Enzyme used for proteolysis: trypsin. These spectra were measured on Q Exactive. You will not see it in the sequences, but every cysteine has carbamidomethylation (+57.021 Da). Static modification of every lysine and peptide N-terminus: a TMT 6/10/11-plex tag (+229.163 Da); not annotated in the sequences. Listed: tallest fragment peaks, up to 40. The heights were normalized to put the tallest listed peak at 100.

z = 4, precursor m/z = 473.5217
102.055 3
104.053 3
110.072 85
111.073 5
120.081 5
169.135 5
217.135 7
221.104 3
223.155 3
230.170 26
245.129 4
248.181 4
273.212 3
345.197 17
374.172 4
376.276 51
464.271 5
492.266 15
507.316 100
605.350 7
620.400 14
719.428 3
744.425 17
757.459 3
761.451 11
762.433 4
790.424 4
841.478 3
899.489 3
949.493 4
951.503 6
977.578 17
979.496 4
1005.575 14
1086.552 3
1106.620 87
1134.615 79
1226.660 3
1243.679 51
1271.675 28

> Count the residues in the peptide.
Length: 11 residues.

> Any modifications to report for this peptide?
No modifications to list.

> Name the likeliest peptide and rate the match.
* DFLRPFEHIMK	0.99

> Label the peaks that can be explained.
376.276 = y1; 507.316 = y2; 620.400 = y3; 757.459 = y4; 345.197 = b1; 492.266 = b2; 605.350 = b3; 761.451 = b4; 1005.575 = b6; 1134.615 = b7; 1271.675 = b8; 744.425 = b4-17; 841.478 = b5-17; 464.271 = a2; 977.578 = a6; 1106.620 = a7; 1243.679 = a8; 217.135 = PF-28 internal; 245.129 = PF internal; 374.172 = PFE internal; 102.055 = imm E; 104.053 = imm M; 110.072 = imm H; 120.081 = imm F; 230.170 = tag ion; 111.073 = imm H M+1

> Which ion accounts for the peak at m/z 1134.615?
The ion b7 accounts for m/z 1134.615: the first 7 residues (DFLRPFE), charge 1+.

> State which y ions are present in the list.
y1, y2, y3 and y4.